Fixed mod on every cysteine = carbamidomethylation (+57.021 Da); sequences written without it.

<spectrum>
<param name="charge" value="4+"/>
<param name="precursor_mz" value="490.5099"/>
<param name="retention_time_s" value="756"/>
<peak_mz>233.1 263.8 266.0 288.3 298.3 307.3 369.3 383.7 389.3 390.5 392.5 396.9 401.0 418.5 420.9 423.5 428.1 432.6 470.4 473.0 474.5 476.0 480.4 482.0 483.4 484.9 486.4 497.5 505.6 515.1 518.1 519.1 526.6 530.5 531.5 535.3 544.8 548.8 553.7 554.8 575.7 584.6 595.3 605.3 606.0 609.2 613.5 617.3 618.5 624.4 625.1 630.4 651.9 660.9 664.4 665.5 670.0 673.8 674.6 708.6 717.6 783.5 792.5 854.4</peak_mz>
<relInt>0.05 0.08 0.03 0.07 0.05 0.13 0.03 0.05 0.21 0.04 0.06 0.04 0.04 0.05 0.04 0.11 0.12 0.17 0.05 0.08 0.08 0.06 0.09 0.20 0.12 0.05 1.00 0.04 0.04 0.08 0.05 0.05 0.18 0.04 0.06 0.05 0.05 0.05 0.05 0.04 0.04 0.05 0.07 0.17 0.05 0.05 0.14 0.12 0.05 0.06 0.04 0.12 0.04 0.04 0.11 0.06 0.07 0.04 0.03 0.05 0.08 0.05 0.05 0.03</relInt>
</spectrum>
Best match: AGSRYEKANQAGLSHTIR [99%]
Formula: C82H135N29O27 | Calculated mass: 1958.0082 Da | Matched intensity: 49% | Cleavages seen: 11 of 17 | From protein: Peptidase M16 N-terminal domain-containing protein (ucr-2.2, Q22370) | Protein positions: 51-68 | Species: Caenorhabditis elegans | Measured neutral mass: 1958.010 Da
Ions assigned: 288.3 -> y2, 389.3 -> y3, 526.6 -> y4, 263.8 -> y4^2+, 613.5 -> y5, 307.3 -> y5^2+, 783.5 -> y7, 428.1 -> y8^2+, 630.4 -> y17^3+, 535.3 -> b5, 664.4 -> b6, 792.5 -> b7, 617.3 -> b12^2+, 480.4 -> b9-H2O^2+, 432.6 -> b8^2+ or y12^3+, 486.4 -> precursor-H2O^4+, 390.5 -> y3 isotope

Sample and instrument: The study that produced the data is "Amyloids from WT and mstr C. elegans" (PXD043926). Sample from Caenorhabditis elegans. Sample conditions: strain: N2; genotype: wild type; material: whole worms; time: young adult; extract: amyloid enrichment (water-recovered, NaCl-precipitated insoluble fraction). Proteolysis was carried out with trypsin. These are HCD spectra acquired on Orbitrap Fusion Lumos. Fragment tolerance: 0.5 m/z.